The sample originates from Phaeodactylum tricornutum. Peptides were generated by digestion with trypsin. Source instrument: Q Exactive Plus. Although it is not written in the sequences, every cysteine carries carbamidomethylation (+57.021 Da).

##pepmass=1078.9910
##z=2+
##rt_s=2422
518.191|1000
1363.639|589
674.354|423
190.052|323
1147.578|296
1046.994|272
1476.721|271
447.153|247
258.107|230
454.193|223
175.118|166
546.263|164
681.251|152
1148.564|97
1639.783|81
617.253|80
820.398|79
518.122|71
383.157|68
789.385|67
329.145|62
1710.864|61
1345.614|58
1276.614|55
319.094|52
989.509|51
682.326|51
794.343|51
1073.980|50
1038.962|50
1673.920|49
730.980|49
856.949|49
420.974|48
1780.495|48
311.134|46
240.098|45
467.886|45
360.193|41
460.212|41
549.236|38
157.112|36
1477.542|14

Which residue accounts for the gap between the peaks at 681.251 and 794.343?
It works out to 113.092, which fits leucine or isoleucine (L/I) (residue mass 113.084).

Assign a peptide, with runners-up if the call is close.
{"(ac)-M(ox)EQAYISEGTSIDKGENAR": "99%"}

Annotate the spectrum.
y1: 175.118
b1: 190.052
internal-EQ-H2O: 240.098
internal-EQ: 258.107
internal-EQA-H2O: 311.134
b2: 319.094
internal-EQA: 329.145
y3: 360.193
b3-CH4SO: 383.157
b3: 447.153
b4-CH4SO: 454.193
b4: 518.191
y5: 546.263
b5-CH4SO: 617.253
y6: 674.354
b5: 681.251
y13^2: 682.326
y7: 789.385
b6: 794.343
y15^2: 820.398
y9: 989.509
prec-CH4SO^2: 1046.994
y11: 1147.578
y12: 1276.614
y13-H2O: 1345.614
y13: 1363.639
y14: 1476.721
y15: 1639.783

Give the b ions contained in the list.
b1, b2, b3, b4, b5 and b6.

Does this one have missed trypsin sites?
1, namely after K14.

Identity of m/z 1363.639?
m/z 1363.639 is labelled y13, which refers to the last 13 residues (SEGTSIDKGENAR), charge 1+.

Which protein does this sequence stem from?
CCT-beta (PHATRDRAFT_49114, B7G9J0), residues 1 to 19.